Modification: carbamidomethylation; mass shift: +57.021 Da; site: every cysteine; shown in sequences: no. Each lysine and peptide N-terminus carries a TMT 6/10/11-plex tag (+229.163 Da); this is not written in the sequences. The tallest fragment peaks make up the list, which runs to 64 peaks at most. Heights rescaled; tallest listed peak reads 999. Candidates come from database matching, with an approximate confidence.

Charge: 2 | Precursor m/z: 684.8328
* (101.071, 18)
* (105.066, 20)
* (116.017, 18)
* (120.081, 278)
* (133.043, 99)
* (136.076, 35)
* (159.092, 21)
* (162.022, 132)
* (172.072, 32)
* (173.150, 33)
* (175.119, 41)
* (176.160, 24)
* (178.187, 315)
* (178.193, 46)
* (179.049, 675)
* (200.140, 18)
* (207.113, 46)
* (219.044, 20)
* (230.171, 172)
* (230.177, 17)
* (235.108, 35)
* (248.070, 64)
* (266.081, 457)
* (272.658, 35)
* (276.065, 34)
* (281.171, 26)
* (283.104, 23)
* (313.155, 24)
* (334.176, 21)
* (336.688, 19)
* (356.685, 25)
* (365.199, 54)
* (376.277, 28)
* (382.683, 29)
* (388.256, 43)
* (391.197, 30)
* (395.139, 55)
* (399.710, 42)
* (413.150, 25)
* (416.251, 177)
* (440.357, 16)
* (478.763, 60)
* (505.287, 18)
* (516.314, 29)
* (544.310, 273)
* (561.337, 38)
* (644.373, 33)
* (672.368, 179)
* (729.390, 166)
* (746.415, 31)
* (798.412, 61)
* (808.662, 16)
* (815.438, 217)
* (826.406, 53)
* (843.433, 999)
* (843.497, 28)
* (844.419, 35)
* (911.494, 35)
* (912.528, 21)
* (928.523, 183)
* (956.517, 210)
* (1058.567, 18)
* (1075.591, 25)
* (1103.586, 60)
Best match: WQQGNIFSC
Certainty: 99%
Elemental formula: C58[13C]4H90N15[15N]O17S; Calculated mass: 1367.6495 Da; Precursor mass error: +1.1 ppm; Taxon: Homo sapiens; Observed mass: 1367.651 Da; Termini: one end was not made by the enzyme; Residues the ladder does not order: none
Assigned peaks:
* (101.071, 18) = imm. Q
* (105.066, 20) = ?
* (116.017, 18) = ?
* (120.081, 278) = imm. F
* (133.043, 99) = imm. C(cam)
* (136.076, 35) = ?
* (159.092, 21) = imm. W
* (162.022, 132) = ?
* (172.072, 32) = GN internal
* (173.150, 33) = ?
* (175.119, 41) = ?
* (176.160, 24) = ?
* (178.187, 315) = ?
* (178.193, 46) = ?
* (179.049, 675) = y1
* (200.140, 18) = ?
* (207.113, 46) = FS-CO internal
* (219.044, 20) = ?
* (230.171, 172) = cleaved tag
* (230.177, 17) = ?
* (235.108, 35) = FS internal
* (248.070, 64) = y2-H2O
* (266.081, 457) = y2
* (272.658, 35) = ?
* (276.065, 34) = ?
* (281.171, 26) = ?
* (283.104, 23) = ?
* (313.155, 24) = ?
* (334.176, 21) = ?
* (336.688, 19) = ?
* (356.685, 25) = ?
* (365.199, 54) = ?
* (376.277, 28) = ?
* (382.683, 29) = ?
* (388.256, 43) = a1
* (391.197, 30) = ?
* (395.139, 55) = y3-H2O
* (399.710, 42) = ?
* (413.150, 25) = y3
* (416.251, 177) = b1
* (440.357, 16) = ?
* (478.763, 60) = ?
* (505.287, 18) = ?
* (516.314, 29) = a2
* (544.310, 273) = b2
* (561.337, 38) = ?
* (644.373, 33) = a3
* (672.368, 179) = b3
* (729.390, 166) = b4
* (746.415, 31) = ?
* (798.412, 61) = ?
* (808.662, 16) = ?
* (815.438, 217) = a5
* (826.406, 53) = b5-NH3
* (843.433, 999) = b5
* (843.497, 28) = ?
* (844.419, 35) = ?
* (911.494, 35) = ?
* (912.528, 21) = ?
* (928.523, 183) = a6
* (956.517, 210) = b6
* (1058.567, 18) = ?
* (1075.591, 25) = a7
* (1103.586, 60) = b7

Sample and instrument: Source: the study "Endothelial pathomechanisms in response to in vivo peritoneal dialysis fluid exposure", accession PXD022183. The specimen is from Homo sapiens. The peptides result from digestion with trypsin. Fragmentation by HCD; spectra measured on Q Exactive.